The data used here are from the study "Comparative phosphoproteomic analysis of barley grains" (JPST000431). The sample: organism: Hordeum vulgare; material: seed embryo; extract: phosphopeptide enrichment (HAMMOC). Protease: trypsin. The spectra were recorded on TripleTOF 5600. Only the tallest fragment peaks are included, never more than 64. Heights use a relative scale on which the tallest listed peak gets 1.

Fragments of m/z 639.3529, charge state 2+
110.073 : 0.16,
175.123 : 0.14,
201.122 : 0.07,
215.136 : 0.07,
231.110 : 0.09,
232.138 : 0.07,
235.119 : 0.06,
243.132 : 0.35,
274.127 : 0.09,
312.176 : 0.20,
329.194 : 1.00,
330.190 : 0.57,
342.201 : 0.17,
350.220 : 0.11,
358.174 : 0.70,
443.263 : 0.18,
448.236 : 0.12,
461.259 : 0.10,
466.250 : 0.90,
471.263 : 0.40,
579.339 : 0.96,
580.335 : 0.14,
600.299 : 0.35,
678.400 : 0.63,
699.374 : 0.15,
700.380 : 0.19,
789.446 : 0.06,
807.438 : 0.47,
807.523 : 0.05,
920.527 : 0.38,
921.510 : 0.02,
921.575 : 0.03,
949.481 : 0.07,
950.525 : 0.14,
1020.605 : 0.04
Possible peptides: {"[-17.0265]-QFVLEVIHPGR": "leaning, 80%", "[-17.0265]-QFVLEVLHPGR": "doubtful, 20%"}
The I/L forms fit the peaks equally well.
Ion assignments for the leading candidate:
110.073 : 0.16 "imm H",
175.123 : 0.14 "?",
201.122 : 0.07 "?",
215.136 : 0.07 "internal-LE-CO",
231.110 : 0.09 "a2",
232.138 : 0.07 "y2",
235.119 : 0.06 "internal-HP",
243.132 : 0.35 "internal-LE",
274.127 : 0.09 "?",
312.176 : 0.20 "?",
329.194 : 1.00 "y3",
330.190 : 0.57 "?",
342.201 : 0.17 "internal-VLE",
350.220 : 0.11 "internal-VIH",
358.174 : 0.70 "b3",
443.263 : 0.18 "a4",
448.236 : 0.12 "y4-H2O",
461.259 : 0.10 "?",
466.250 : 0.90 "y4",
471.263 : 0.40 "b4",
579.339 : 0.96 "y5",
580.335 : 0.14 "?",
600.299 : 0.35 "b5",
678.400 : 0.63 "y6",
699.374 : 0.15 "b6",
700.380 : 0.19 "?",
789.446 : 0.06 "y7-H2O",
807.438 : 0.47 "y7",
807.523 : 0.05 "?",
920.527 : 0.38 "y8",
921.510 : 0.02 "?",
921.575 : 0.03 "?",
949.481 : 0.07 "?",
950.525 : 0.14 "?",
1020.605 : 0.04 "?"